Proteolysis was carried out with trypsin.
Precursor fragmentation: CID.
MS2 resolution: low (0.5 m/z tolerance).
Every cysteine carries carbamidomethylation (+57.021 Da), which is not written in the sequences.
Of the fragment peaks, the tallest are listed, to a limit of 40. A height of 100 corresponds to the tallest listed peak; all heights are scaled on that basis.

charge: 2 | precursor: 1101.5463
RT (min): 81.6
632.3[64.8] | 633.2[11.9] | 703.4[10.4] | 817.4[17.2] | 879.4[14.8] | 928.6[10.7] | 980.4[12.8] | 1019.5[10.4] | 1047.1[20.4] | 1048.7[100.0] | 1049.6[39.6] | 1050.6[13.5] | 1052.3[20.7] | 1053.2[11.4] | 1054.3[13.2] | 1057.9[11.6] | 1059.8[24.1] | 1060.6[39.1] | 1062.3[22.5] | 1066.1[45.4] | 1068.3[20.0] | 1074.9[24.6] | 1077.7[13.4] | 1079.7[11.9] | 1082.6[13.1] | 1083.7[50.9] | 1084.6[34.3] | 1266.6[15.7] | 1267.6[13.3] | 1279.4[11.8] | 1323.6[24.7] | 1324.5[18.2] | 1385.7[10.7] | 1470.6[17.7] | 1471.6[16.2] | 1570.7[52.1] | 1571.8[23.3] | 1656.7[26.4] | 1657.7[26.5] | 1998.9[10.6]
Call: SLFVVGEFGGNDYNAPLFAGK (prob. 99%)
Monoisotopic mass: 2201.0793 Da | Backbone bonds with an ion: 10 of 20 | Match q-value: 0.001 | Measured neutral mass: 2201.078 Da | Specificity: one end was not made by the enzyme
Fragment annotation:
632.3[64.8] <y6> | 633.2[11.9] <y6 iso1> | 703.4[10.4] <y7> | 817.4[17.2] <y8> | 879.4[14.8] <b8> | 928.6[10.7] <unassigned> | 980.4[12.8] <y9> | 1019.5[10.4] <unassigned> | 1047.1[20.4] <unassigned> | 1048.7[100.0] <unassigned> | 1049.6[39.6] <unassigned> | 1050.6[13.5] <unassigned> | 1052.3[20.7] <unassigned> | 1053.2[11.4] <unassigned> | 1054.3[13.2] <unassigned> | 1057.9[11.6] <y20++> | 1059.8[24.1] <unassigned> | 1060.6[39.1] <unassigned> | 1062.3[22.5] <unassigned> | 1066.1[45.4] <unassigned> | 1068.3[20.0] <unassigned> | 1074.9[24.6] <unassigned> | 1077.7[13.4] <unassigned> | 1079.7[11.9] <unassigned> | 1082.6[13.1] <unassigned> | 1083.7[50.9] <unassigned> | 1084.6[34.3] <unassigned> | 1266.6[15.7] <y12> | 1267.6[13.3] <y12 iso1> | 1279.4[11.8] <unassigned> | 1323.6[24.7] <y13> | 1324.5[18.2] <y13 iso1> | 1385.7[10.7] <b13> | 1470.6[17.7] <y14> | 1471.6[16.2] <y14 iso1> | 1570.7[52.1] <b15> | 1571.8[23.3] <b15 iso1> | 1656.7[26.4] <y16> | 1657.7[26.5] <y16 iso1> | 1998.9[10.6] <b19>